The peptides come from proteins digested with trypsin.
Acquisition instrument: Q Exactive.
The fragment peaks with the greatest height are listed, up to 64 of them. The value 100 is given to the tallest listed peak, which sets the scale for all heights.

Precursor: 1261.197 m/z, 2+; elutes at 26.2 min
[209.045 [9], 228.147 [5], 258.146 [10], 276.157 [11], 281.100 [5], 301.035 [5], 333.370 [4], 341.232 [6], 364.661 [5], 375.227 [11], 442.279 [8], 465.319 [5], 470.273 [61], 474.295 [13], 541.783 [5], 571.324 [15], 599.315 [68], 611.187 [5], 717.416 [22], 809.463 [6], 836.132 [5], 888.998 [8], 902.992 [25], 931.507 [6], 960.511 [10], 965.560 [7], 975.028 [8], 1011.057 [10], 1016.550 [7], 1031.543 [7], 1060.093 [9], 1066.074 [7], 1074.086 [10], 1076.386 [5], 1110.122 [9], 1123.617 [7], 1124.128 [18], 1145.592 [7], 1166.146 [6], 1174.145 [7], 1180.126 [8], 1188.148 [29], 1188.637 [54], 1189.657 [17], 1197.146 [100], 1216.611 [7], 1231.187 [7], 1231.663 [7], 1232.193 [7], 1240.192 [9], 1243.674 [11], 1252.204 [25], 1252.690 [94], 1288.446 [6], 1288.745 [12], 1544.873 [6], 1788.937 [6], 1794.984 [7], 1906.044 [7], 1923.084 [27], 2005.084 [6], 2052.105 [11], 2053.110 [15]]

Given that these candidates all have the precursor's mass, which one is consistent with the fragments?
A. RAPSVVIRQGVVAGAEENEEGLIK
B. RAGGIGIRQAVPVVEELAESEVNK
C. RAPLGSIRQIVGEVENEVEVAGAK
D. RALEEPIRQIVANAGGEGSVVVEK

D, RALEEPIRQIVANAGGEGSVVVEK.

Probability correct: 99%
Annotation: 276.157: y2, 375.227: y3, 474.295: y4, 717.416: y7, 960.511: y10, 1031.543: y11, 1145.592: y12, 1216.611: y13, 1923.084: y19, 2052.105: y20, 228.147: b2, 341.232: b3, 470.273: b4, 599.315: b5, 809.463: b7, 965.560: b8, 902.992: b17^2, 931.507: b18^2, 975.028: b19^2, 1074.086: b21^2, 1123.617: b22^2, 1188.148: b23^2, 258.146: y2-H2O, 1906.044: y19-NH3, 1174.145: y23-H2O^2, 1189.657: b10-NH3, 1288.745: b11-NH3, 1544.873: b14-NH3, 442.279: a4, 571.324: a5, 1252.204: precursor-H2O^2, 1252.690: precursor-NH3^2, 1124.128: b22^2 M+1, 2053.110: y20 M+1